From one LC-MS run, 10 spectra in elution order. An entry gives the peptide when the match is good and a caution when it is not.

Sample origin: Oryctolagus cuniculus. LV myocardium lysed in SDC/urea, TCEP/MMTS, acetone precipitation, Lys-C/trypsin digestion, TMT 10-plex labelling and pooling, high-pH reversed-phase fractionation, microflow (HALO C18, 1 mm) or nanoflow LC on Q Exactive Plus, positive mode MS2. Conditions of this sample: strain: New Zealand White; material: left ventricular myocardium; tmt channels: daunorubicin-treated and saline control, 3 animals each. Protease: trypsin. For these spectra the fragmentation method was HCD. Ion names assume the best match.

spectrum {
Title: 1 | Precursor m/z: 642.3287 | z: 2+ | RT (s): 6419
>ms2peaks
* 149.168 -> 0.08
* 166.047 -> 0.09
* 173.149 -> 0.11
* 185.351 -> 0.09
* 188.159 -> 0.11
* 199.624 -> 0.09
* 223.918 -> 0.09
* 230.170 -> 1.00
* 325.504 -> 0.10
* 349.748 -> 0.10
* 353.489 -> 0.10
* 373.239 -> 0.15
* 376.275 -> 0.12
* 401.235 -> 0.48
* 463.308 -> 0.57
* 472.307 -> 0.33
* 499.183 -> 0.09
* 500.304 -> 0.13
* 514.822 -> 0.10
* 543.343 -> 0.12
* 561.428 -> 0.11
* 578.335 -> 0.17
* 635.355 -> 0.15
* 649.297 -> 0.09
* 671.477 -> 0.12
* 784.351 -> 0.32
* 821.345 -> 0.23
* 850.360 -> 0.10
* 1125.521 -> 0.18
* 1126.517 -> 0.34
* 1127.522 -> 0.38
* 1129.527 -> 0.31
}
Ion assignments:
  230.170 cleaved tag
  463.308 y(2)+
  401.235 b(2)+
  472.307 a(3)+
  784.351 y(5)+
  821.345 b(6)+
  578.335 y(3)+
  635.355 y(4)+
  373.239 a(2)+
  500.304 b(3)+
  376.275 y(1)+
  649.297 b(4)+
Peptide: (tmt)-GNVC(mmts)GDSK(tmt), very strong, 99%
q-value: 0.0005 | Protein: Elongation factor 1-alpha 2 (EEF1A2, Q71V39) | Position in protein: 323-330 | Order not shown by the fragments: G1-N2

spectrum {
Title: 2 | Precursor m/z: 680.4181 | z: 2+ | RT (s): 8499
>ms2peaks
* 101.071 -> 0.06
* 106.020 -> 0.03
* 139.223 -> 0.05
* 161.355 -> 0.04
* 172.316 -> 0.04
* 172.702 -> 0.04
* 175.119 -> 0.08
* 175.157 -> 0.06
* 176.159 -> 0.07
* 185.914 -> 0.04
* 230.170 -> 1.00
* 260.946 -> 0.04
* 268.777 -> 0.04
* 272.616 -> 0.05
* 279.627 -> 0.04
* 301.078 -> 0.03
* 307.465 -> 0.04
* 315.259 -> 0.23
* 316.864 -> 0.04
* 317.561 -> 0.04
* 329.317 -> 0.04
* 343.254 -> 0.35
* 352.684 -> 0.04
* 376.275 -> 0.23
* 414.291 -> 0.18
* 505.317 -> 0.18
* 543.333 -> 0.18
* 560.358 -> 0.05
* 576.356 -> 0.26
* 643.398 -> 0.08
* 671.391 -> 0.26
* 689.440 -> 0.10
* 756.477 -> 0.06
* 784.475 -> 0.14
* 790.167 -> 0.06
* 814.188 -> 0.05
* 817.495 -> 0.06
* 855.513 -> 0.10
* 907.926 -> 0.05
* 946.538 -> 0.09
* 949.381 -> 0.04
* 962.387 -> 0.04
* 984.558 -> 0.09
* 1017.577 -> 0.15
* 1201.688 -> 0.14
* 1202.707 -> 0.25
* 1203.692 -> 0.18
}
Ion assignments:
  230.170 cleaved tag
  343.254 b(1)+
  671.391 b(4)+
  576.356 y(3)+
  376.275 y(1)+
  315.259 a(1)+
  543.333 b(3)+
  505.317 y(2)+
  414.291 b(2)+
  1017.577 y(7)+
  784.475 b(5)+
  855.513 b(6)+
  689.440 y(4)+
  946.538 y(6)+
  984.558 b(7)+
  643.398 a(4)+
  817.495 y(5)+
  756.477 a(5)+
  101.071 immonium Q
Peptide: (tmt)-LAEQIAEK(tmt), very strong, 98%
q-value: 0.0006 | Order not shown by the fragments: none

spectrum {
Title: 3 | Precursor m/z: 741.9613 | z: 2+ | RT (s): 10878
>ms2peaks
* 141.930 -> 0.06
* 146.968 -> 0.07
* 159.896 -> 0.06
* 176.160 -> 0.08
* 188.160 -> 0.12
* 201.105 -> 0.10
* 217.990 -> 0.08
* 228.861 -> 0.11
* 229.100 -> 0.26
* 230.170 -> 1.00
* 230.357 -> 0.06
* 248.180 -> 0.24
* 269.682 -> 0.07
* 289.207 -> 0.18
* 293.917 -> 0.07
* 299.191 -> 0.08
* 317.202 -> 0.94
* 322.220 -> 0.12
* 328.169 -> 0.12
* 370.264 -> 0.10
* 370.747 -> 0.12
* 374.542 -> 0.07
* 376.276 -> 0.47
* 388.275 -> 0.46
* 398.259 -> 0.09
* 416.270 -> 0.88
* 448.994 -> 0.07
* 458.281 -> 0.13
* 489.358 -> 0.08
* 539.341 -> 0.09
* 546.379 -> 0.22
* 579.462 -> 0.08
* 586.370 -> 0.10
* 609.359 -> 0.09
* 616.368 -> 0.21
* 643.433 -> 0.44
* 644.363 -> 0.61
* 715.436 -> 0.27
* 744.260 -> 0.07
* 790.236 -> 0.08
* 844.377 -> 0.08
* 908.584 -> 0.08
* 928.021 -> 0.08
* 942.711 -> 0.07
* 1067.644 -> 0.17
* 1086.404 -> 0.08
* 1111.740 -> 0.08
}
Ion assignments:
  230.170 cleaved tag
  317.202 b(1)+
  416.270 b(2)+
  644.363 b(4)+
  376.276 y(1)+
  388.275 a(2)+
  643.433 y(4)+
  229.100 int. PM
  546.379 y(3)+
  616.368 a(4)+
  289.207 a(1)+
  1067.644 y(8)+
  370.747 y(5)++
  328.169 int. VPM
  201.105 int. PM-CO
  398.259 b(2)-H2O+
  489.358 y(2)+
Peptide: (tmt)-SVPMVPPGIK(tmt), very strong, 99%
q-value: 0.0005 | Protein: Lumican (LUM, G1SP97) | Position in protein: 60-69 | Order not shown by the fragments: P3-M4

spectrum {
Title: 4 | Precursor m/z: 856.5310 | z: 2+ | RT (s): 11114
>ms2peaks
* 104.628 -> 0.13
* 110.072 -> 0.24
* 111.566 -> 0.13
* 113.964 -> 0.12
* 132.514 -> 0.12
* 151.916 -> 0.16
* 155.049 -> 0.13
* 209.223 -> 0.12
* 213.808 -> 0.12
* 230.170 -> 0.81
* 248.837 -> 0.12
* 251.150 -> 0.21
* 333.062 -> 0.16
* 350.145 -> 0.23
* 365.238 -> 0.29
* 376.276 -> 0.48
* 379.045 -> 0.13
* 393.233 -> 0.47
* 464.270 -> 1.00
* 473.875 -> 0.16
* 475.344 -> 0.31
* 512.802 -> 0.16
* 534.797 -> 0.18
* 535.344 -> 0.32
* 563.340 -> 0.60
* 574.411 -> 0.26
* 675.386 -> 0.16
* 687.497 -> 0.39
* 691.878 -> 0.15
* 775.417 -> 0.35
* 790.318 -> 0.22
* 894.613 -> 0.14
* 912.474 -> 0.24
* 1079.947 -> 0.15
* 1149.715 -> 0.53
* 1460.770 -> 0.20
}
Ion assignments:
  464.270 b(2)+
  230.170 cleaved tag
  563.340 b(3)+
  1149.715 y(8)+
  376.276 y(1)+
  393.233 b(1)+
  687.497 y(4)+
  775.417 b(5)+
  535.344 a(3)+
  475.344 y(2)+
  365.238 a(1)+
  574.411 y(3)+
  912.474 b(6)+
  110.072 immonium H
  350.145 int. PDH
  251.150 int. HI
Peptide: (tmt)-YAVPDHILVVK(tmt), very strong, 99%
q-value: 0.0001 | Protein: Propionate--CoA ligase (ACSS1, G1T4S6) | Position in protein: 565-575 | Order not shown by the fragments: P4-D5

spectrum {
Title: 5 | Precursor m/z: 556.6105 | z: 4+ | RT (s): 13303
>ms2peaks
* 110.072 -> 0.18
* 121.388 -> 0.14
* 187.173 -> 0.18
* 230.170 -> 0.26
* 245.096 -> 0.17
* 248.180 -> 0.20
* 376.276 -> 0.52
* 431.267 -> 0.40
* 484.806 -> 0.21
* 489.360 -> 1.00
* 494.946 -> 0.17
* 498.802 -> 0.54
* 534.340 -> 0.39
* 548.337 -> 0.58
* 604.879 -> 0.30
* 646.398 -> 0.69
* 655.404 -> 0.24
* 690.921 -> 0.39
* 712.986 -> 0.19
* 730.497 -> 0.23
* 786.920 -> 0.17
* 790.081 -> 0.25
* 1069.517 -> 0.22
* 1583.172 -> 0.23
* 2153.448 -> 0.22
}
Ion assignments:
  489.360 y(2)+
  646.398 b(8)-H2O++
  548.337 b(6)++
  498.802 b(5)++
  376.276 y(1)+
  690.921 b(9)++
  604.879 b(7)++
  230.170 cleaved tag
  655.404 b(8)++
  730.497 y(5)+
  110.072 immonium H
Peptide: (tmt)-K(tmt)HGNTVLTALGAILK(tmt), very strong, 99%
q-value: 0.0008 | Protein: Myoglobin (MB, P02170) | Position in protein: 64-78 | Order not shown by the fragments: K1-T5, G11-I13

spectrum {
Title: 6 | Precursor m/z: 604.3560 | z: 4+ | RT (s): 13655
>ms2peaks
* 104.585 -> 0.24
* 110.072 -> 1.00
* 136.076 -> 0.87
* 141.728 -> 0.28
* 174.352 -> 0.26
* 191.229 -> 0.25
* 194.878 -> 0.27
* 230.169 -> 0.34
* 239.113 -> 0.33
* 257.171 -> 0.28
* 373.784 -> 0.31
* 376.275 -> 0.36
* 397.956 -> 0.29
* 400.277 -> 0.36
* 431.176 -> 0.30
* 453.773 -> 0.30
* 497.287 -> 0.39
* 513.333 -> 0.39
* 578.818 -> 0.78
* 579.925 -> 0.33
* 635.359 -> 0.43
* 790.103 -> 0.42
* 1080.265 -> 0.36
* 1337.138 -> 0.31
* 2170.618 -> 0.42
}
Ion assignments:
  110.072 immonium H
  136.076 immonium Y
  578.818 b(9)++
  635.359 b(10)++
  497.287 b(8)++
  513.333 y(2)+
  376.275 y(1)+
  400.277 b(2)+
  230.169 cleaved tag
  239.113 int. HT
  257.171 y(2)++
Peptide: (tmt)-GLVHTQAGYLLYAALTHK(tmt), strong, 90%
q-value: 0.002 | Protein: Propionate--CoA ligase (ACSS1, G1T4S6) | Position in protein: 245-262 | Order not shown by the fragments: G1-L2, V3-G8, L11-T16

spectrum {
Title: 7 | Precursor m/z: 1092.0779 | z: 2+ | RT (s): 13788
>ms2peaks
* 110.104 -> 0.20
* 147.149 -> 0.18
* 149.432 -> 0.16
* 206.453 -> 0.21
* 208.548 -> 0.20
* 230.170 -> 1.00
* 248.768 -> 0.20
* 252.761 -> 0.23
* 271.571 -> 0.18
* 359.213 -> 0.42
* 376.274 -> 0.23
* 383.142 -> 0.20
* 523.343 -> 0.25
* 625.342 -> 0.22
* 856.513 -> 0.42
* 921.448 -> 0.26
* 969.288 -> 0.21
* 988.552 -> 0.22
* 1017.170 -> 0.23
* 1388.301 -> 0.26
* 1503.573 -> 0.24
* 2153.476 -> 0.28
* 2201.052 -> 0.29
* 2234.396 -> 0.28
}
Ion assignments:
  230.170 cleaved tag
  359.213 b(1)+
  856.513 y(5)+
  921.448 b(6)+
  523.343 y(2)+
  376.274 y(1)+
Peptide: (tmt)-ETQGFESATFLGYFK(tmt), strong, 90%
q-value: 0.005 | Protein: Gelsolin (GSN, A0A5F9DBJ1) | Position in protein: 97-111 | Order not shown by the fragments: T2-E6, S7-F10, L11-Y13

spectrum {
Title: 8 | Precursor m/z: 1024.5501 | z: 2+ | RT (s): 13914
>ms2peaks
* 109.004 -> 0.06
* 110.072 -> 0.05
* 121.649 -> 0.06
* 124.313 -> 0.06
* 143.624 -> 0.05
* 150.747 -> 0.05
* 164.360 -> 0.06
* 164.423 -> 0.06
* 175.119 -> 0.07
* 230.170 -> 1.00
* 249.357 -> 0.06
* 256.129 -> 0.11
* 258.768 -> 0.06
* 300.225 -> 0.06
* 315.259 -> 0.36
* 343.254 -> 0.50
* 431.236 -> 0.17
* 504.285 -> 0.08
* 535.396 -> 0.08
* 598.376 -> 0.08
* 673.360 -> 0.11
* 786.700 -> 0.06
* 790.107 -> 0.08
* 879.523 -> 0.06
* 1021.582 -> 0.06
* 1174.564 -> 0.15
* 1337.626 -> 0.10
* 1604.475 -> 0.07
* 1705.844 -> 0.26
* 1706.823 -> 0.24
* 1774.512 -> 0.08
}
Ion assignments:
  230.170 cleaved tag
  343.254 b(1)+
  315.259 a(1)+
  1705.844 y(17)+
  431.236 y(5)+
  1174.564 y(12)+
  673.360 y(7)+
  256.129 int. PGT
  1337.626 y(13)+
  598.376 b(4)+
  175.119 y(1)+
Peptide: (tmt)-LPGTIYTAAEEIEAAGGR, strong, 90%
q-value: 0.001 | Protein: Hydroxysteroid dehydrogenase-like protein 2 (HSDL2, G1TCE9) | Position in protein: 50-67 | Order not shown by the fragments: P2-T4, T7-E11, I12-E13, A14-G17

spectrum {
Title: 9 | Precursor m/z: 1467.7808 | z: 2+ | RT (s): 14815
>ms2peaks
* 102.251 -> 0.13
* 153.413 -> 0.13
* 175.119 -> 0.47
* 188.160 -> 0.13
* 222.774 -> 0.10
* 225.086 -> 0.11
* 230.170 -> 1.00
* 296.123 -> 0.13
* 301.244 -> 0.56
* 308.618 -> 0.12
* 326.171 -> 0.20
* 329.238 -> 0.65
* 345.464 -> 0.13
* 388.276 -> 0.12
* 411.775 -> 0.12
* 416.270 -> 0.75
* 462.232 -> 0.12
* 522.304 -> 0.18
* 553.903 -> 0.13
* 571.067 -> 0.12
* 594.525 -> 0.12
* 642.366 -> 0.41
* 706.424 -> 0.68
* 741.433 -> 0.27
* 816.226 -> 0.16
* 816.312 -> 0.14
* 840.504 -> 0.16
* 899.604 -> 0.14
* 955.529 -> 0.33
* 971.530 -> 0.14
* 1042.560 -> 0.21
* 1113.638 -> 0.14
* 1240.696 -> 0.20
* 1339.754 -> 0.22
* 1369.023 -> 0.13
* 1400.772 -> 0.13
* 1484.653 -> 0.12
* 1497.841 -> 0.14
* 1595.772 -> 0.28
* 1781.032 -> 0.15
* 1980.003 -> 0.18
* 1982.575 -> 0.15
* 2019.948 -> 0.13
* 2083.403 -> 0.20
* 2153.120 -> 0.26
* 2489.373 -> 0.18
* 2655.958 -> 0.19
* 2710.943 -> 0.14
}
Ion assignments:
  230.170 cleaved tag
  416.270 b(2)+
  706.424 y(6)+
  329.238 b(1)+
  301.244 a(1)+
  175.119 y(1)+
  642.366 b(4)+
  955.529 b(7)+
  1595.772 y(15)+
  741.433 b(5)+
  1339.754 b(11)+
  1042.560 b(8)+
  1240.696 b(10)+
  326.171 int. PEV
  1980.003 y(19)+
  522.304 y(4)+
  840.504 b(6)+
  388.276 a(2)+
Peptide: (tmt)-VSPEVVDSVVVGNVMQSSADAIYLAR, strong, 90%
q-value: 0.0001 | Protein: Acetyl-CoA acyltransferase 2 (ACAA2, A0A5F9C1N1) | Position in protein: 46-71 | Order not shown by the fragments: P3-E4, G12-D20, A21-I22, Y23-A25

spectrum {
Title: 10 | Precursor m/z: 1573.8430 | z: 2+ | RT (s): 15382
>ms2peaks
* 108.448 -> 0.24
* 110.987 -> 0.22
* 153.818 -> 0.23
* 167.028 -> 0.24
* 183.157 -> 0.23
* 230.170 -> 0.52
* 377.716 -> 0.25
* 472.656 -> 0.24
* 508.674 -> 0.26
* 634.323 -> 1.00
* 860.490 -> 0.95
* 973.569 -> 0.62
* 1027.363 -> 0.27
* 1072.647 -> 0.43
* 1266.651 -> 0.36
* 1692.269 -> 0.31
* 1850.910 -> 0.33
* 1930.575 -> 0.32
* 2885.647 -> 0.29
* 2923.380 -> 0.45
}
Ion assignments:
  634.323 b(4)+
  860.490 b(6)+
  973.569 b(7)+
  230.170 cleaved tag
  1072.647 b(8)+
  1266.651 y(10)+
Peptide: (tmt)-TTSDLLLVMSNLYSLNAGSLTMSEK(tmt), weak, 60% or something else, weak, 40%